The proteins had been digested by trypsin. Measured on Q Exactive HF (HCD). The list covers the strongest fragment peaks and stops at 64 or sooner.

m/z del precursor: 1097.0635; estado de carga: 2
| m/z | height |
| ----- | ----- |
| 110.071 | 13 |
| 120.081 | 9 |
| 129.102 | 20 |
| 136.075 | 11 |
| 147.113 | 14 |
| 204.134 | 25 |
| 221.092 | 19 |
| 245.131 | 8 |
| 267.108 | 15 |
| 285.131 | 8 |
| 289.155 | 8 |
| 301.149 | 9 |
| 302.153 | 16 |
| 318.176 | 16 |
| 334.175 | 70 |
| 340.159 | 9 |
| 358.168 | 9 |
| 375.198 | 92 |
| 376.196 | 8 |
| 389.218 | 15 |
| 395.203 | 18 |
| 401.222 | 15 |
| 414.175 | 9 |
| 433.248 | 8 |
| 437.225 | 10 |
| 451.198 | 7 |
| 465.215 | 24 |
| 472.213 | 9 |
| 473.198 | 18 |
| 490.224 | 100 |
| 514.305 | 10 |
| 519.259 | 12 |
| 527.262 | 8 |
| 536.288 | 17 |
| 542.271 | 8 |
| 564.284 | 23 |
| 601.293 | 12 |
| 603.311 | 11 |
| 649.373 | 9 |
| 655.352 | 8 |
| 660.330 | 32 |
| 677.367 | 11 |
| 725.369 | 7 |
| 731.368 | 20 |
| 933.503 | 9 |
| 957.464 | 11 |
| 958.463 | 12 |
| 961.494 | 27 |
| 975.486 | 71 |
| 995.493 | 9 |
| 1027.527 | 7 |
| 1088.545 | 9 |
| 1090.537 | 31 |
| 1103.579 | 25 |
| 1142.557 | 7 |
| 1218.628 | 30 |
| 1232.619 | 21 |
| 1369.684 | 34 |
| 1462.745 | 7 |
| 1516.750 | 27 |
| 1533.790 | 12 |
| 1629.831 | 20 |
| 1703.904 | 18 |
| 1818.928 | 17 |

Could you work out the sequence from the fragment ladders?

With a charge of 2+, the precursor at m/z 1097.0635 amounts to 2192.112 Da as a neutral molecule.

The y ions, taken from the C-terminus, build up from water plus a proton (19.018):
y1 147.113: +128.095 = K
y2 204.134: +57.021 = G
y3 318.176: +114.042 = N
y4 375.198: +57.022 = G
y5 490.224: +115.026 = perhaps D
y6 603.311: +113.087 = L/I
y7 660.330: +57.019 = G
y8 731.368: +71.038 = A
y10 975.486: +244.118 = a gap that could be F + P, or L/I + M
y11 1103.579: +128.093 = K
y12 1232.619: +129.040 = E
y13 1369.684: +137.065 = H
y14 1516.750: +147.066 = F
y15 1629.831: +113.081 = L/I
Mass difference, last y ion to MH+: 563.29 = an open gap

b ions, from the N-terminus, starting at a proton (1.007):
b2 221.092: +220.085 = a gap that could be G + Y
b3 334.175: +113.083 = L/I
b4 465.215: +131.040 = M
b5 564.284: +99.069 = V
b6 677.367: +113.083 = L/I
b8 961.494: +284.127 = a gap that could be F + H
b9 1090.537: +129.043 = E
b10 1218.628: +128.091 = K
b12 1462.745: +244.117 = a gap that could be F + P, or L/I + M
b13 1533.790: +71.045 = A
b15 1703.904: +170.114 = a gap that could be A + V, or G + L/I
b16 1818.928: +115.024 = perhaps D

These singly charged ions give only part of the sequence: [220.085 Da]LMVLFHEK[244.117 Da]AGL[115.024 Da]GNGK. I and L are not distinguished.

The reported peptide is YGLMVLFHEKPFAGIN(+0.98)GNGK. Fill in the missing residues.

YG weighs 220.085, for the gap of 220.085.
PF weighs 244.121, for the gap of 244.117.
N(+0.98) weighs 115.027, for the gap of 115.024.
The peptide's calculated mass is 2192.109 Da.

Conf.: 99%
Peak labels: imm. H (110.071) | imm. F (120.081) | y1-18 (129.102) | imm. Y (136.075) | y1 (147.113) | y2 (204.134) | b2 (221.092) | int. LM (245.131) | int. HE (267.108) | int. FH (285.131) | y3-17 (301.149) | int. GLM (302.153) | y3 (318.176) | b3 (334.175) | y4-17 (358.168) | y4 (375.198) | int. FAGI (389.218) | int. HEK (395.203) | int. GLMV (401.222) | int. FHE (414.175) | b4 (465.215) | y5-17 (473.198) | y5 (490.224) | int. LFHE (527.262) | a5 (536.288) | int. FHEK (542.271) | b5 (564.284) | int. PFAGIN(+0.98) (601.293) | y6 (603.311) | a6 (649.373) | y7 (660.330) | b6 (677.367) | y8 (731.368) | a8 (933.503) | y10-17 (958.463) | b8 (961.494) | y10 (975.486) | b18^2+ (995.493) | p-17^2+ (1088.545) | b9 (1090.537) | y11 (1103.579) | b10 (1218.628) | y12 (1232.619) | y13 (1369.684) | b12 (1462.745) | y14 (1516.750) | b13 (1533.790) | y15 (1629.831) | b15 (1703.904) | b16 (1818.928)